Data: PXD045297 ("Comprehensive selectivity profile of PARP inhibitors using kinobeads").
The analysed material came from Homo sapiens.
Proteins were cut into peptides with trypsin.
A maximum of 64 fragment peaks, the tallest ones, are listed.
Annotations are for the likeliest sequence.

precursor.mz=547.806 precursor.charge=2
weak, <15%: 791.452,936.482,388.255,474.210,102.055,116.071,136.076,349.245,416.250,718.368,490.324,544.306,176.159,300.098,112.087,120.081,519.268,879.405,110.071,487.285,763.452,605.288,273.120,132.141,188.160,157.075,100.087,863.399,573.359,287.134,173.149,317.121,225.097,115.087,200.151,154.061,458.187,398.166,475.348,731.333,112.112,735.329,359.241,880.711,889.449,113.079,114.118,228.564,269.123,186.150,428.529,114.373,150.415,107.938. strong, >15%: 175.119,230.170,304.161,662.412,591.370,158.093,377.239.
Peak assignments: y1 at 175.119 | y2 at 304.161 | y5 at 605.288 | y6 at 718.368 | b1 at 377.239 | b2 at 490.324 | b3 at 591.370 | b4 at 662.412 | b5 at 791.452 | y1-NH3 at 158.093 | y2-NH3 at 287.134 | b3-H2O at 573.359 | a1 at 349.245 | a5 at 763.452 | immonium E at 102.055 | immonium R-NH3 at 112.087 | immonium F at 120.081 | cleaved tag at 230.170
Sequence: [TMT6plex]-FLTAEER, probability 0.98
Modifications: a TMT 6/10/11-plex tag on the N-terminus; Calculated monoisotopic mass: 1093.5971 Da; Bond coverage: 6 of 6; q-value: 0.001; Source protein: TGF-beta receptor type-2 (TGFBR2, P37173)